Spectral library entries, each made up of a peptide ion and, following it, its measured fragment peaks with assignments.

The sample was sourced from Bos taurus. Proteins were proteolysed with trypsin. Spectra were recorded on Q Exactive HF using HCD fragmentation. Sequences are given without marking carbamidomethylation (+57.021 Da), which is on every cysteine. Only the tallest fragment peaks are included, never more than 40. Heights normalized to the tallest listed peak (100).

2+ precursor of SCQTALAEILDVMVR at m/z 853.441
110.071	22	?
141.055	20	?
143.118	29	?
147.113	30	?
169.133	32	?
171.113	86	?
175.119	23	y1
177.076	21	?
183.149	70	?
197.128	38	?
199.180	23	?
211.144	68	?
215.139	33	?
227.175	34	?
244.165	75	?
245.131	29	?
248.070	24	b2
270.181	40	?
282.181	28	?
425.200	19	?
504.300	27	y4
709.333	23	?
711.347	31	?
732.413	22	y6
810.383	31	?
845.493	30	y7
891.450	20	?
911.439	20	?
919.463	26	?
974.531	51	y8
1025.473	23	?
1032.554	20	?
1033.547	26	?
1045.568	100	y9
1158.655	80	y10
1179.579	21	?
1229.694	43	y11
1267.646	22	?
1294.660	22	?
1330.733	38	y12
Confidence: 0.90